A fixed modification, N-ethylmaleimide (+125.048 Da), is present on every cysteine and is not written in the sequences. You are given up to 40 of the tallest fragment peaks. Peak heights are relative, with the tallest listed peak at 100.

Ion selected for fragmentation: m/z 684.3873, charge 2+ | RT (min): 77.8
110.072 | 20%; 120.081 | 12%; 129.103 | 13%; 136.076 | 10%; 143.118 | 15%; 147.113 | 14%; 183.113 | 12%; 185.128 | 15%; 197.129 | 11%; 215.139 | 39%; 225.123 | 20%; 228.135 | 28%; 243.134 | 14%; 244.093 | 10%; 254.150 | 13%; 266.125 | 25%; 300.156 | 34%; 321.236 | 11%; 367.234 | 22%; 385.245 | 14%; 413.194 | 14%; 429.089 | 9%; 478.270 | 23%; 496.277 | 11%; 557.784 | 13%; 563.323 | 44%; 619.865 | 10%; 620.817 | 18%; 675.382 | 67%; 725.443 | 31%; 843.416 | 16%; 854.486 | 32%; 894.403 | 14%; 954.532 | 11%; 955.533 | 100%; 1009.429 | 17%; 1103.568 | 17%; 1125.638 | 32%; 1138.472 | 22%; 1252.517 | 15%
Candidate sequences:
1. ELGITESFAVK[Label:13C(6)15N(2)]R[Label:13C(6)15N(4)], confident
PTMs: a heavy SILAC label on K11 and a heavy SILAC label on R12
Calculated monoisotopic mass: 1366.7575 Da
Intensity explained: 59%
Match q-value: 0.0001
Protein: T-complex protein 1 subunit beta (CCT2, Q9W392)
Residues: 490-501
Species: Drosophila melanogaster
Measured neutral mass: 1366.760 Da
Residues the ladder does not order: S7-V10
Interpreted peaks: 120.081 (imm(F)) | 185.128 (y1) | 215.139 (a2) | 225.123 (b2-H2O) | 243.134 (b2) | 300.156 (b3) | 321.236 (y2) | 385.245 (int LGIT) | 478.270 (y8²⁺) | 496.277 (b5-H2O) | 563.323 (y10²⁺) | 619.865 (y11²⁺) | 675.382 (p-H2O²⁺) | 725.443 (y6) | 854.486 (y7) | 955.533 (y8) | 1125.638 (y10)

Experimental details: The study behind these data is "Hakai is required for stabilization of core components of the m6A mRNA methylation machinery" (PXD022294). The sample was obtained from Drosophila melanogaster. The sample: strain: S2R+; material: cells; silac mix: Hakai knockdown (heavy) vs lacZ control knockdown (light), forward. Digestion was done with trypsin. Run on Q Exactive Plus, fragmented with HCD.